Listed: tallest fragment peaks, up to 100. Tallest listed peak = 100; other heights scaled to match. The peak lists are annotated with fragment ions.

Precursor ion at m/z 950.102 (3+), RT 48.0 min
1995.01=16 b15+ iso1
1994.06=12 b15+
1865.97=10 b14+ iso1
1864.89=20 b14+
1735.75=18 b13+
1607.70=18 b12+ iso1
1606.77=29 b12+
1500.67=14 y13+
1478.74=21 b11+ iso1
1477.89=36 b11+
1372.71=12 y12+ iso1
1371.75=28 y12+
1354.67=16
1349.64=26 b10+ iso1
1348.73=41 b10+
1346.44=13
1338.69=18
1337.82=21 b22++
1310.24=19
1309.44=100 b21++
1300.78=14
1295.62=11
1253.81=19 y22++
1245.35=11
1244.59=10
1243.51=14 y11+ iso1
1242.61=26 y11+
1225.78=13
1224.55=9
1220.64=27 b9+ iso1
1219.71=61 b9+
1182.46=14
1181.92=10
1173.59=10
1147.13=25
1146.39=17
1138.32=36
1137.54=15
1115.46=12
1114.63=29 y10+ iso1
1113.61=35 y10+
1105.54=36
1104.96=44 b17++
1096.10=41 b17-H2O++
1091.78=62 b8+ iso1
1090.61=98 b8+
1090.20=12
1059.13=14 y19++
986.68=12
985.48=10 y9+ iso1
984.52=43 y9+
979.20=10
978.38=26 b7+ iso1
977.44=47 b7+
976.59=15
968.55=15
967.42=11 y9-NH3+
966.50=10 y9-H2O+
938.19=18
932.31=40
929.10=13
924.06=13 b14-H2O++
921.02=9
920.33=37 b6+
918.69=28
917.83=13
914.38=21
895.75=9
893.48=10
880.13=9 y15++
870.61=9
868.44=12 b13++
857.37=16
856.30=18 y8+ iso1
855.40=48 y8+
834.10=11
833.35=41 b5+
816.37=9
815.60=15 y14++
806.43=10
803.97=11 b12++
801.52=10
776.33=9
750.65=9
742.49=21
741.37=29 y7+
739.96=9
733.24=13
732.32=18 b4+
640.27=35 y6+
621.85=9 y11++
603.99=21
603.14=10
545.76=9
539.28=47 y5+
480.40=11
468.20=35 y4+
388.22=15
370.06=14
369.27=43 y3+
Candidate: [TMT6plex]-IMEETSGIEEEEEEENTTAVHGR
Chance of being right: 0.99
Other contenders: none found
Molecular formula: C113[13C]4H187N30[15N]O49S
Calculated mass: 2847.2919 Da
Share of listed intensity explained: 66%
Backbone bonds with an ion: 20 of 22
From protein: Bromodomain adjacent to zinc finger domain protein 2A (Baz2a, Q91YE5)
Protein positions: 1037-1059
Neutral mass: 2847.284 Da
Order not shown by the fragments: M2-E4

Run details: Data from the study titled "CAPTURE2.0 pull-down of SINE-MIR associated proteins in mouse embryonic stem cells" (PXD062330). The biological source of the sample is Mus musculus. Conditions of this sample: strain: embryonic stem cells; material: cells; extract: CAPTURE2.0 biotin pull-down (biotinylated dCas9 with MIR-targeting sgRNAs). The proteins had been digested by trypsin. Peptides were fragmented with CID and the spectra were recorded on Orbitrap Eclipse. The fragment scans are low resolution (about ±0.5 m/z).